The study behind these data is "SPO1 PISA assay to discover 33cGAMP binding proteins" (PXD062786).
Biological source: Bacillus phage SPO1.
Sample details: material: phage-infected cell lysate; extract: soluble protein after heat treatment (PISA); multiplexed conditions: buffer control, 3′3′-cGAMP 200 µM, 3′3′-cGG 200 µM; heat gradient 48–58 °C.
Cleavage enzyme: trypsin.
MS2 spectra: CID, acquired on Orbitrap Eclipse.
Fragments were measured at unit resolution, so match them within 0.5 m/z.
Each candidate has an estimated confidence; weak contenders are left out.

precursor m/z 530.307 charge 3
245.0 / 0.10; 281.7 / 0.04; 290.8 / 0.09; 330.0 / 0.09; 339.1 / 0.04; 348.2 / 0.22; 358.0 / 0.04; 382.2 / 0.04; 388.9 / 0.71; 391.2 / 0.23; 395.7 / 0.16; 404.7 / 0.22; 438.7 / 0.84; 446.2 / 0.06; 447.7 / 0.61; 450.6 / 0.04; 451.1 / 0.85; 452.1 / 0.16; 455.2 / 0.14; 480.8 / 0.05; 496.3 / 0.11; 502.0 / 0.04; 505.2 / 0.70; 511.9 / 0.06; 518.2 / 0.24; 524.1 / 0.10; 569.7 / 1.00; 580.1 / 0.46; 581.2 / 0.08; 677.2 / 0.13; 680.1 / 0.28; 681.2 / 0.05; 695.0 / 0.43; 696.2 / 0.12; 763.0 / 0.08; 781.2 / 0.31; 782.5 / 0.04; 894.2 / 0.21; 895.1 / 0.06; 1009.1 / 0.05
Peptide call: [TMTpro]-DLFTLDEK[TMTpro]
Conf.: 99%
Modified residues: a TMTpro tag on the N-terminus and a TMTpro tag on K8
Calculated mass: 1587.9005 Da
Explained intensity: 82%
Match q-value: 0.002
Precursor neutral mass: 1587.899 Da
Stretches of unproven order: D1-F3
Fragment annotation:
ion	m/z
b7++	569.7
y1	451.1
b5-H2O++	438.7
b6++	505.2
b5++	447.7
y2	580.1
y3	695.0
b4	781.2
b3	680.1
b4++	391.2
y3++	348.2
y4++	404.7
b5	894.2
y4-H2O++	395.7
y1 13C	452.1
y5++	455.2
y3-H2O	677.2
y3 13C	696.2
b6-H2O++	496.3
precursor-H2O+++	524.1
y2++	290.8
y2 13C	581.2
b5 13C	895.1
y5-H2O++	446.2
b3 13C	681.2
b4-H2O++	382.2